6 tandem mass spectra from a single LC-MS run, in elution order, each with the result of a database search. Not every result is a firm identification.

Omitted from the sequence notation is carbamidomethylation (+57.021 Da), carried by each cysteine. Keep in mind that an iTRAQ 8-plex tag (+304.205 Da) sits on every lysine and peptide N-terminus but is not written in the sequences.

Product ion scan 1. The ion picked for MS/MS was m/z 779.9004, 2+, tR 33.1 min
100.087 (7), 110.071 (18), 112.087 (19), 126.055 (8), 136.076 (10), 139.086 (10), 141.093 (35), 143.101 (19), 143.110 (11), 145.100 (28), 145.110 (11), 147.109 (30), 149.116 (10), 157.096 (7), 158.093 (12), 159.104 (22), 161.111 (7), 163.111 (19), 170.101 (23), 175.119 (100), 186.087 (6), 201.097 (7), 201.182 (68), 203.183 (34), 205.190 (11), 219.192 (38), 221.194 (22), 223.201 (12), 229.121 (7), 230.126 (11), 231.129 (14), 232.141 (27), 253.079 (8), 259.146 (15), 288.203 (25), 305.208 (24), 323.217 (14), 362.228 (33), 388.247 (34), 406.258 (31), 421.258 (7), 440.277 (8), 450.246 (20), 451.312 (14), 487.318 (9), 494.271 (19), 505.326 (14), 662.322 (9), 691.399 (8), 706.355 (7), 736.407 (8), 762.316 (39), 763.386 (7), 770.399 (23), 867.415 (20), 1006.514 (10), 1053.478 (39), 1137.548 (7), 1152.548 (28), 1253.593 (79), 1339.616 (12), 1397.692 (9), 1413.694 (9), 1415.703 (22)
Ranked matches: {"TVGESNNMFVR as its M+1 isotope": "very strong"}
Chemical formula: C59[13C]7H108N19[15N]O21S; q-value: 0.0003; Species: Penaeus vannamei; Measured neutral mass: 1557.786 Da (M+1 peak)
Matched peaks:
R-NH3 immonium 112.087
y1-NH3 158.093
y1 175.119
b1 406.258
y3 421.258
b2-H2O 487.318
b2 505.326
b4 691.399
parent-H2O++ 770.399
y7 867.415
b7 1006.514
y9 1053.478
b8 1137.548
y10 1152.548

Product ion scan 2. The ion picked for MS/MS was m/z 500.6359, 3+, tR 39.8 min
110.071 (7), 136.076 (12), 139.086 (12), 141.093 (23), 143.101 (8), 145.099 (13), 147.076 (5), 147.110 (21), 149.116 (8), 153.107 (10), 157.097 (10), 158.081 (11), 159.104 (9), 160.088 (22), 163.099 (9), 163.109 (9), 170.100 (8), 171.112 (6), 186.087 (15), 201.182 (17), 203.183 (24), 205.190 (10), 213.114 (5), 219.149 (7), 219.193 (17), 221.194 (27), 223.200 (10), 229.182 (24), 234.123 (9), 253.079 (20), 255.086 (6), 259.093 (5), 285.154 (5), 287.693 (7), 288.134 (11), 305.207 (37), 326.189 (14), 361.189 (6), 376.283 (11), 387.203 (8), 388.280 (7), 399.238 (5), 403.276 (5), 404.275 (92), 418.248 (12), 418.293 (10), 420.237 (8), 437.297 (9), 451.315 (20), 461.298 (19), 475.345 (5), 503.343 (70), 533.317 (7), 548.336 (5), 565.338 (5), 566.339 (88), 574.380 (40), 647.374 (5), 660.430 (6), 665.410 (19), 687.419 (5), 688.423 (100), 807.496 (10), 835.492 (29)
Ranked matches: {"VVANFVKD": "very strong"}
Chemical formula: C55[13C]14H114N16[15N]2O18; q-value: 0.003; Species: Penaeus vannamei; Measured neutral mass: 1498.886 Da
Matched peaks:
int VA 171.112
int AN 186.087
int VAN 285.154
whole tag 305.207
a1 376.283
b1 404.275
a2 475.345
b2 503.343
y2-H2O 548.336
y2 566.339
b3 574.380
a4 660.430
y3 665.410
b4 688.423
a5 807.496
b5 835.492

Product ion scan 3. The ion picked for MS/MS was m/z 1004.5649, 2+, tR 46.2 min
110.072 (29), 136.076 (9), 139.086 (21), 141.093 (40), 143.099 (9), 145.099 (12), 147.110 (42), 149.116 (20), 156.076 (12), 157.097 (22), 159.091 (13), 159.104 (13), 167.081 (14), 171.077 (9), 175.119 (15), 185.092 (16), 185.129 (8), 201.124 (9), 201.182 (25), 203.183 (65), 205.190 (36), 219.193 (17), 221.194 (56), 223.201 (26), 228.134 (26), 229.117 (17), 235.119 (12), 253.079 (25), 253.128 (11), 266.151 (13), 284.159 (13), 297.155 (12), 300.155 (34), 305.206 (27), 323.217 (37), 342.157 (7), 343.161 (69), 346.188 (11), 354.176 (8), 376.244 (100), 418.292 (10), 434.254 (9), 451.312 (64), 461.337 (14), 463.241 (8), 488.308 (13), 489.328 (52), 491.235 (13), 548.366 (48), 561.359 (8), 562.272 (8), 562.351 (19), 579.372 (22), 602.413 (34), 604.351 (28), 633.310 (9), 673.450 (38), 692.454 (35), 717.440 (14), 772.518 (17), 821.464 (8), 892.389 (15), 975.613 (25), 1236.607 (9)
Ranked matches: {"AILAVGGWN(+0.98)EGSPK": "strong"}
Chemical formula: C77[13C]14H146N22[15N]2O26; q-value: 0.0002; Measured neutral mass: 2007.115 Da
Matched peaks:
W immonium 159.091
int AVG 228.134
b1 376.244
y1 451.312
a2 461.337
b2 489.328
y2 548.366
b3 602.413
b4 673.450
b5 772.518
y5 821.464
y9 1236.607

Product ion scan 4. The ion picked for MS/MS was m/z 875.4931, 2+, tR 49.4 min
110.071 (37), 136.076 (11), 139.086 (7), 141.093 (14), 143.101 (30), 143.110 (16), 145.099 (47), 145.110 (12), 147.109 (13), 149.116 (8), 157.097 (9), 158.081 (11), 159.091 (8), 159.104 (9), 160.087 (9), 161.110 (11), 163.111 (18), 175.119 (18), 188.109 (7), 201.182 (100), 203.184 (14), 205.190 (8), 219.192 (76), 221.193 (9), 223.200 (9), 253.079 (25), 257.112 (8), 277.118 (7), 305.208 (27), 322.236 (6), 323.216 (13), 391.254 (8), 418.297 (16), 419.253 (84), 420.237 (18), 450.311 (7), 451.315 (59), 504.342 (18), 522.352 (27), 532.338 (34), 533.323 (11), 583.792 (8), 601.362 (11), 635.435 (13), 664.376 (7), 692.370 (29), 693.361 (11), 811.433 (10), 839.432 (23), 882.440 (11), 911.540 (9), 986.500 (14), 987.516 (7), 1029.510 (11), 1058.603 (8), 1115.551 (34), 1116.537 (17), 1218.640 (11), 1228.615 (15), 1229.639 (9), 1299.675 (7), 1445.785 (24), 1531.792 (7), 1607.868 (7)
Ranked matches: {"NICFFEIAK": "very strong"}
Chemical formula: C67[13C]14H128N18[15N]2O20S; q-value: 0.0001; Measured neutral mass: 1748.972 Da
Matched peaks:
whole tag 305.208
a1 391.254
b1 419.253
y1 451.315
a2 504.342
y2 522.352
b2 532.338
y3 635.435
a3 664.376
b3 692.370
a4 811.433
b4 839.432
y5 911.540
b5 986.500
y6 1058.603
b6 1115.551
y7 1218.640
b7 1228.615
b8 1299.675

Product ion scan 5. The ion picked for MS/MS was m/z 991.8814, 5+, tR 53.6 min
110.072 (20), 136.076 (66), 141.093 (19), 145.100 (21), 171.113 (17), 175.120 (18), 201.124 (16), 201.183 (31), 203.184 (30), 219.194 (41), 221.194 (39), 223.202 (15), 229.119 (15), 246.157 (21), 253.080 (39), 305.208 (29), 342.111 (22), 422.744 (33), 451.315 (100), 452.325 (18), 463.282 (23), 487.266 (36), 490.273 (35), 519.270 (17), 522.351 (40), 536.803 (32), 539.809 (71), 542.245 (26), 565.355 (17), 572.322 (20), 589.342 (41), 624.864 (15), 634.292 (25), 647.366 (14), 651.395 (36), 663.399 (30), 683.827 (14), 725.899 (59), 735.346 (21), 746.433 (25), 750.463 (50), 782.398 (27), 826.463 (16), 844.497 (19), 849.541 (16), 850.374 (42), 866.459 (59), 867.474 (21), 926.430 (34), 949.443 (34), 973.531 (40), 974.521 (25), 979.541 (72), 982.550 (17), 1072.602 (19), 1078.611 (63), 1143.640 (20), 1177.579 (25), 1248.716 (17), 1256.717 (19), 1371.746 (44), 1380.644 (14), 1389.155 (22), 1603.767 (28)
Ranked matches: {"GLEFDLVVAVTDGDADSAVPN(+0.98)LHENTEYN(+0.98)HYGSHGVYPDK": "very weak", "GLEFDLVVAVTDGDADSAVPNLHENTEYN(+0.98)HYGSHGVYPDK as its M+1 isotope": "very weak", "GLEFDLVVAVTDGDADSAVPN(+0.98)LHEN(+0.98)TEYNHYGSHGVYPDK": "very weak", "GLEFDLVVAVTDGDADSAVPNLHEN(+0.98)TEYNHYGSHGVYPDK as its M+1 isotope": "very weak"}
Measured neutral mass: 4954.371 Da
Matched peaks (first sequence):
H immonium 110.072
Y immonium 136.076
y1 451.315
y3 663.399
y11++ 782.398
y4 826.463
b5 866.459
y21+++ 926.430
b6 979.541
y6 982.550
b7 1078.611
b9 1248.716
y21++ 1389.155

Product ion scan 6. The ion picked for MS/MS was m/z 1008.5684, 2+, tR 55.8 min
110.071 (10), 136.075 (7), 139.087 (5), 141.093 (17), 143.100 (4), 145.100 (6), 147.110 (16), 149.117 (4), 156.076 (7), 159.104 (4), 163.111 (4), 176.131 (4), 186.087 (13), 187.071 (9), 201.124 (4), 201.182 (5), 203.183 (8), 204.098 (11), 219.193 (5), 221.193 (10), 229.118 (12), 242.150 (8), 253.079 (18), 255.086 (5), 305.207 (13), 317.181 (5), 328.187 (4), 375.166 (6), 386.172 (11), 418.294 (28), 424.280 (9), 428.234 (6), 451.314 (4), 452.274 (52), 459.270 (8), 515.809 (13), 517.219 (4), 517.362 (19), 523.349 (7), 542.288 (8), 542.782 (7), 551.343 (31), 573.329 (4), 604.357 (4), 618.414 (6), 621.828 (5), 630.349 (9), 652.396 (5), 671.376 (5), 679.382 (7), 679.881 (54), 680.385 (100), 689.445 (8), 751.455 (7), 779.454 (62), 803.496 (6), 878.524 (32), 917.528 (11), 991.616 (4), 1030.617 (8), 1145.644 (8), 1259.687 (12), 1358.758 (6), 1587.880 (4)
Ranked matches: {"IVTANNLDNVVEIIQG": "very strong"}
Chemical formula: C81[13C]7H150N23[15N]O29; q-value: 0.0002; Species: Penaeus vannamei; Measured neutral mass: 2015.122 Da
Matched peaks:
y2-H2O 186.087
y2-NH3 187.071
y2 204.098
y3 317.181
b1 418.294
b2 517.362
y5-NH3 542.288
b3 618.414
b4 689.445
b5 803.496
b6 917.528
b7 1030.617
b8 1145.644
b9 1259.687
b10 1358.758

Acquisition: Source organism: Penaeus vannamei. Sample conditions: material: hepatopancreas; treatment: white spot syndrome virus infection; time: 12 h post infection. Proteins were proteolysed with trypsin. Analysis was carried out on Q Exactive HF.